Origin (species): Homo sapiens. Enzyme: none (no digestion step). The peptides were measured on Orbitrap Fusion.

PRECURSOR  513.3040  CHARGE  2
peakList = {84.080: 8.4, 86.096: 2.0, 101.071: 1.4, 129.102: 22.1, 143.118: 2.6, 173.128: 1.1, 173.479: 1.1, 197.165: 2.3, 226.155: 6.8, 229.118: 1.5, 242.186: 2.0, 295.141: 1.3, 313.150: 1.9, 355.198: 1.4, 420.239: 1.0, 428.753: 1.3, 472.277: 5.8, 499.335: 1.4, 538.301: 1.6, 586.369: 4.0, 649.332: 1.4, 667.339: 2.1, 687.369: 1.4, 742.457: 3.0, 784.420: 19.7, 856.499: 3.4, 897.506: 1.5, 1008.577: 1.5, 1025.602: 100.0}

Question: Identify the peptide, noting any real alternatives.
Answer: KLPSQPKEV
Probability: 0.99

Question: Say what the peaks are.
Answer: 84.080 imm K-NH3, 86.096 imm L/I, 101.071 imm Q, 229.118 y2-H2O, 242.186 b2, 472.277 y4, 687.369 y6, 784.420 y7, 897.506 y8, 1025.602 precursor

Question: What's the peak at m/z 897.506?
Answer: The peak at m/z 897.506 is the ion y8, which here means the last 8 residues (LPSQPKEV), charge 1+.